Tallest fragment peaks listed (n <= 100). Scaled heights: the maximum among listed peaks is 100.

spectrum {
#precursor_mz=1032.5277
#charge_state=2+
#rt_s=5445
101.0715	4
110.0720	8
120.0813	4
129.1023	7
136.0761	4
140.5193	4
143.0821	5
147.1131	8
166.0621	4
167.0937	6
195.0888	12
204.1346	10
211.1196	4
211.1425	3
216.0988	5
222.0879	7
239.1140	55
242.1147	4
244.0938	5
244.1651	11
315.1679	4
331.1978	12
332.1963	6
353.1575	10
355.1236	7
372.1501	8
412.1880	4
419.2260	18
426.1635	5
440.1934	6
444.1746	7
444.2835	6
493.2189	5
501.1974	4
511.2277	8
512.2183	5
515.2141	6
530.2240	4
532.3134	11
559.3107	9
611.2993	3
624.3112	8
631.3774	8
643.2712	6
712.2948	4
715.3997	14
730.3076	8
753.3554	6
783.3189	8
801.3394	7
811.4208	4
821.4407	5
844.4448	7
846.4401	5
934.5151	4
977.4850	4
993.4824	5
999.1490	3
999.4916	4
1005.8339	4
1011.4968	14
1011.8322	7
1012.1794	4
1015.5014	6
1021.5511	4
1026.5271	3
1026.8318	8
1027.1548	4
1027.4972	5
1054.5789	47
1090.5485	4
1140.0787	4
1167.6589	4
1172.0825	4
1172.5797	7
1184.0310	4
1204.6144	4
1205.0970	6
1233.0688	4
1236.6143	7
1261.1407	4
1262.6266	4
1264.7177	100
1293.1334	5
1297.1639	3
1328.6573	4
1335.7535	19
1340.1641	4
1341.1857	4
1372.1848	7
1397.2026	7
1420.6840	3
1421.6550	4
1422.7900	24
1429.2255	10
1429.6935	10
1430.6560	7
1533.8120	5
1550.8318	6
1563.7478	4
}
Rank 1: AAENGAQSAPLPLEGVDISPK
Match probability: 90%
Modified residues: none; Molecular formula: C89H146N24O32; Theoretical neutral mass: 2063.0535 Da; From protein: Peptidyl-prolyl cis-trans isomerase FKBP4 (Fkbp4, P30416); Species: Mus musculus; Observed mass: 2063.041 Da; Residues whose order the peaks leave open: E3-A6, P12-L13, G15-V16
Peak annotations:
101.0715 imm(Q)
129.1023 y1-H2O
143.0821 b2
147.1131 y1
244.1651 y2
331.1978 y3
372.1501 int AENG
426.1635 b5-NH3
444.2835 y4
559.3107 y5
712.2948 b8-NH3
715.3997 y7
783.3189 b9-NH3
844.4448 y8
1054.5789 y10
1167.6589 y11
1264.7177 y12
1335.7535 y13
1422.7900 y14
1533.8120 y15-NH3
1550.8318 y15
Another precursor seems to contribute: THNSALEYNIFEGM(ox)ECRGSPLVVISQGK, 3+, precursor 1032.50. Ions: y2 204.1346, b2 239.1140, y3 332.1963, b3 353.1575, y4 419.2260, b5 511.2277, y5 532.3134, b6 624.3112, y6 631.3774, b7 753.3554

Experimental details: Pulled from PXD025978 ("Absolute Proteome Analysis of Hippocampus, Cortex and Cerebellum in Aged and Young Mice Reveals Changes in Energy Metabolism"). Species: Mus musculus. The sample: strain: C57BL/10J; extract: SDS lysate, MED FASP LysC and trypsin digest. The proteins were cleaved with trypsin. Run on Q Exactive HF, fragmented with HCD.